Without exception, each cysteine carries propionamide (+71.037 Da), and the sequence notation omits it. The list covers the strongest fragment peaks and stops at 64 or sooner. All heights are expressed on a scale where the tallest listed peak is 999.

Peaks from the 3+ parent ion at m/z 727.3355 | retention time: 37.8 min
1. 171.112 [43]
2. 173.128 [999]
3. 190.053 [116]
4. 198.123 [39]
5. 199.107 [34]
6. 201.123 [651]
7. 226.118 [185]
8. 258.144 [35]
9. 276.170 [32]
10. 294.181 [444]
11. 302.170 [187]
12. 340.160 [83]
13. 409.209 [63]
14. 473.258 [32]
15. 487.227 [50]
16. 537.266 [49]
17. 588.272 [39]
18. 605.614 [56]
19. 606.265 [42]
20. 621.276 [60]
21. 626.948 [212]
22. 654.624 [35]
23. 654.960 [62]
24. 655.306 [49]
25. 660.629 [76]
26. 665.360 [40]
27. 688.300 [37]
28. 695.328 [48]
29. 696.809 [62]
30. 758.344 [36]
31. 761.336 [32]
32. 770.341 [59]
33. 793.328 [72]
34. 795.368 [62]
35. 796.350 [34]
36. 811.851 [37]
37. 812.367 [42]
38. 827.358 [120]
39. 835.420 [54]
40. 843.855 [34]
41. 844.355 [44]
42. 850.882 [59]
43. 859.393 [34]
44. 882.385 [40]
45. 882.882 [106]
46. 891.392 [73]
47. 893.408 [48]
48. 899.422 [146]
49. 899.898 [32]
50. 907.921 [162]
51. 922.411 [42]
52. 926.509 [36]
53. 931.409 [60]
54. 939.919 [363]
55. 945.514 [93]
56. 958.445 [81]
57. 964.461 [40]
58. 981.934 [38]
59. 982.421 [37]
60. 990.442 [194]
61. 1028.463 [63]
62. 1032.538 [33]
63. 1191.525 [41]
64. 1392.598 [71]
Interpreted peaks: y2 = 294.18, y3 = 409.21, y4 = 537.27, y5 = 665.36, y7 = 899.42, y8 = 1028.46, y9 = 1191.53, y11 = 1392.60, y11²⁺ = 696.81, y12²⁺ = 770.34, y13²⁺ = 827.36, y14²⁺ = 891.39, y15²⁺ = 939.92, y15³⁺ = 626.95, y16²⁺ = 990.44, y16³⁺ = 660.63, b2 = 201.12, b3 = 302.17, y2-H2O = 276.17, y6-NH3 = 795.37, y11-NH3²⁺ = 688.30, y12-H2O²⁺ = 761.34, y14-CH4SO²⁺ = 859.39, y14-H2O²⁺ = 882.39, y14-NH3²⁺ = 882.88, y15-CH4SO²⁺ = 907.92, y15-NH3²⁺ = 931.41, y16-CH4SO²⁺ = 958.45, y16-NH3²⁺ = 981.93, a2 = 173.13, internal TP-CO = 171.11, internal PQ-CO = 198.12, internal TP = 199.11, internal PQ = 226.12, internal PQN = 340.16, internal PQNF = 487.23
Proposed peptide: TVTPQNFSNYESM(ox)KQDFK (99%)
Chemical formula: C95H142N24O33S
Calculated mass: 2178.9892 Da
Intensity explained: 79%
Cleavages seen: 13 of 17
Protein match: medium-chain acyl-CoA ligase (ACSM3, F1MES1)
Protein positions: 34-51
Residues the ladder does not order: T1-V2, S8-N9, S12-M13, F17-K18

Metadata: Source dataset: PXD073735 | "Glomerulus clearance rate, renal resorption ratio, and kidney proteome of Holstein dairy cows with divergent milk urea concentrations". In terms of species, the sample is from Bos taurus. Protease for the digest: trypsin. Mass spectrometer: Q Exactive HF.